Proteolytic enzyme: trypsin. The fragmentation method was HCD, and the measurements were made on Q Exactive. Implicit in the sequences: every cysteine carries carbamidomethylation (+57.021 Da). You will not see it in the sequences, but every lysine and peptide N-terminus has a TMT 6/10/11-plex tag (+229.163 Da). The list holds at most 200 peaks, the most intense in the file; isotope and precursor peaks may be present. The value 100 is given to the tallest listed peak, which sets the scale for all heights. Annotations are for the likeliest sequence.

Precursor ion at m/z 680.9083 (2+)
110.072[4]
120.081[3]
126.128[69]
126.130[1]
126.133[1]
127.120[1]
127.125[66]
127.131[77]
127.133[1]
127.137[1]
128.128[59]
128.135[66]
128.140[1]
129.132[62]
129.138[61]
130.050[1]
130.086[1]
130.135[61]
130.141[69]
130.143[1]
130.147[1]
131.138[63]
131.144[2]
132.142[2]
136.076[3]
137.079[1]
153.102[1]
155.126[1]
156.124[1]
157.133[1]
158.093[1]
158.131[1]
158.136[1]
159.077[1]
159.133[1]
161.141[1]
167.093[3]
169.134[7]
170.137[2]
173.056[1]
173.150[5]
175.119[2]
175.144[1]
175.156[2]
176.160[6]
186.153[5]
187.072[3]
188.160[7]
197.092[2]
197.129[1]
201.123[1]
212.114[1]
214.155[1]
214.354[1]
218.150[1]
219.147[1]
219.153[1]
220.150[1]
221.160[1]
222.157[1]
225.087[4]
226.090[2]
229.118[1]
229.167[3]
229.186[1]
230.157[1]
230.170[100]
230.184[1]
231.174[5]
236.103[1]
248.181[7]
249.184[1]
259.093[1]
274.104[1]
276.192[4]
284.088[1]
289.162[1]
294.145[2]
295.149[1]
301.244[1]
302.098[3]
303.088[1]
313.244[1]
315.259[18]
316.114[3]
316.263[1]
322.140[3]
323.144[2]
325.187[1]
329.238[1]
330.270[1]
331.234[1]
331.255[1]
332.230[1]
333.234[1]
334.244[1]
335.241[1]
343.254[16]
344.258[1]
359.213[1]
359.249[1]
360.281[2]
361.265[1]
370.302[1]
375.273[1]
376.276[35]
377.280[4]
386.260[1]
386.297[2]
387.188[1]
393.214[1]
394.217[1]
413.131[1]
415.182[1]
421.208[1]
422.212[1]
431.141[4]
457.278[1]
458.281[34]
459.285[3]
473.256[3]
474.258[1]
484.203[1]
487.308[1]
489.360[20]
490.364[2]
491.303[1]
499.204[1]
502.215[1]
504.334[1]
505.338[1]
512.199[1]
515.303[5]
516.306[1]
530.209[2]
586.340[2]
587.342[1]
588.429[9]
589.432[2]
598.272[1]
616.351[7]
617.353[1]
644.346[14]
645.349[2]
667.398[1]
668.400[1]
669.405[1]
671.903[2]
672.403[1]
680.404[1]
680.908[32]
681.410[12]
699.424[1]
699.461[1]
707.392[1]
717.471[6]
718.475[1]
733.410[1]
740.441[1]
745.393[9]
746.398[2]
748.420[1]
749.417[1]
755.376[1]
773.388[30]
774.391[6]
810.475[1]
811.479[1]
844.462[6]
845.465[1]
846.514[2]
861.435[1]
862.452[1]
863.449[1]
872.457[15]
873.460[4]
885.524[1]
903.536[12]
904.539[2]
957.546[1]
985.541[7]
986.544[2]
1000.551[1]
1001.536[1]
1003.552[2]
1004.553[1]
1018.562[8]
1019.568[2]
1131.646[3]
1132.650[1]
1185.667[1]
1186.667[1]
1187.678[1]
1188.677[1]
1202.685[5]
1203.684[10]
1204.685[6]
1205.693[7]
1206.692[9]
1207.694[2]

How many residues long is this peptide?
Peptide length = 8 residues.

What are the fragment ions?
y1 +K 376.276
y2 +L 489.360
y3 +V 588.429
y4 +E 717.471
y5 +E 846.514
y6 +G 903.536
y7 +D 1018.562
b1 +I 343.254
b2 +D 458.281
b3 +G 515.303
b4 +E 644.346
b5 +E 773.388
b6 +V 872.457
b7 +L 985.541
y1-NH3 359.249
y4-H2O 699.461
y6-H2O 885.524
y7-H2O 1000.551
y7-NH3 1001.536
b5-H2O 755.376
a1 315.259
a3 487.308
a4 616.351
a5 745.393
a6 844.462
a7 957.546
parent-H2O++ 671.903
parent++ 680.908
int(GE-CO) 159.077
int(DG) 173.056
int(GE) 187.072
int(EV-CO) 201.123
int(EV) 229.118
int(EE) 259.093
int(DGE-H2O) 284.088
int(DGE) 302.098
int(GEE) 316.114
int(GEEV) 415.182
int(DGEE) 431.141
tag ion 230.170
reporter 126.128
reporter 126.130
reporter 126.133
reporter 127.120
reporter 127.125
reporter 127.131
reporter 127.133
reporter 127.137
reporter 128.128
reporter 128.135
reporter 128.140
reporter 129.132
reporter 129.138
reporter 130.135
reporter 130.141
reporter 130.143
reporter 130.147
reporter 131.138
reporter 131.144
reporter 13C 132.142
tag ion 13C 231.174
a1 13C 316.263
b1 13C 344.258
y1 13C 377.280
b2 13C 459.285
y2 13C 490.364
b3 13C 516.306
y3 13C 589.432
a4 13C 617.353
b4 13C 645.349
parent-H2O++ 13C 672.403
parent++ 13C 681.410
y4 13C 718.475
a5 13C 746.398
b5 13C 774.391
a6 13C 845.465
b6 13C 873.460
y6 13C 904.539
b7 13C 986.544
y7 13C 1019.568

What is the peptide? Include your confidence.
IDGEEVLK (confidence 0.99)

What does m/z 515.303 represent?
Peak at m/z 515.303, assigned b3: the first 3 residues (IDG), charge 1+.

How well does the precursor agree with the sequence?
Calculation gives m/z 680.9080, hence an error of +0.4 ppm.